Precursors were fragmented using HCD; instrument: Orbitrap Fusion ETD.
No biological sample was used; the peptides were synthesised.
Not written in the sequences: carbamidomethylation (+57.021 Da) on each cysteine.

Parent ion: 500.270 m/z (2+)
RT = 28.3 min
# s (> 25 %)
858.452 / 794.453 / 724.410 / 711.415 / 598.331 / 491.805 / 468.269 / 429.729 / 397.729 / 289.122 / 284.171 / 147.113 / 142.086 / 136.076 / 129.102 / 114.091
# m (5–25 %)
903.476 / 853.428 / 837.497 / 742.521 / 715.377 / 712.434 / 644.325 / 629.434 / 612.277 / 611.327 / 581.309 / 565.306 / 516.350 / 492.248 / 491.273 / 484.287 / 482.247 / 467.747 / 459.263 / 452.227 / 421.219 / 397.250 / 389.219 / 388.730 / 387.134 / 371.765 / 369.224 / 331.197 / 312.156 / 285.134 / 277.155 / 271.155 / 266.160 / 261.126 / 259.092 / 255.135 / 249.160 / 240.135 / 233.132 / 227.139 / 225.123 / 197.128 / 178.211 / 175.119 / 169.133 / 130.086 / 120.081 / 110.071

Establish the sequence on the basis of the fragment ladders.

With m/z 500.270 and charge 2+, the precursor has a neutral mass of 998.525 Da.

From the C-terminus, the y series, with water plus one proton (19.018) as its origin:
y1 147.113: +128.095 = K
y2 284.171: +137.058 = H
y4 484.287: +200.116 = perhaps L/I + S, or T + V (order unknown)
y5 598.331: +114.044 = N
y6 711.415: +113.084 = L/I
y7 858.452: +147.037 = M(+15.99)
Subtract the last y ion from the whole peptide (MH+): 141.08 = V with the terminal +42.01

b series | from N-terminus | start H+ (1.007):
b1 142.086: +141.079 = V with the terminal +42.01
b2 289.122: +147.036 = M(+15.99)
b? 853.428: +564.306 = an open gap
Remainder from the last b ion to MH+ minus water: 128.09 = K

Result: [Acetyl]-VM[Oxidation]LN[gap 200.116]HK, incomplete where a mass is shown. L = Leu or Ile.

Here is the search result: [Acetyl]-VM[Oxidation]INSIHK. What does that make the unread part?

SI accounts for the 200.116 gap (calc. 200.116).
The whole peptide comes to 998.522 Da, against 998.525 measured.

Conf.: 0.90
What each peak is: 110.07: immonium H, 114.09: a1, 129.10: y1-H2O, 130.09: y1-NH3, 142.09: b1, 147.11: y1, 225.12: b2-CH4SO, 261.13: a2, 266.16: y2-H2O, 284.17: y2, 289.12: b2, 397.73: y7-CH4SO 2+, 421.22: y7-NH3 2+, 429.73: y7 2+, 452.23: internal-NSIH, 468.27: parent-CH4SO 2+, 484.29: y4, 581.31: y5-NH3, 598.33: y5, 711.42: y6, 794.45: y7-CH4SO, 853.43: b7, 858.45: y7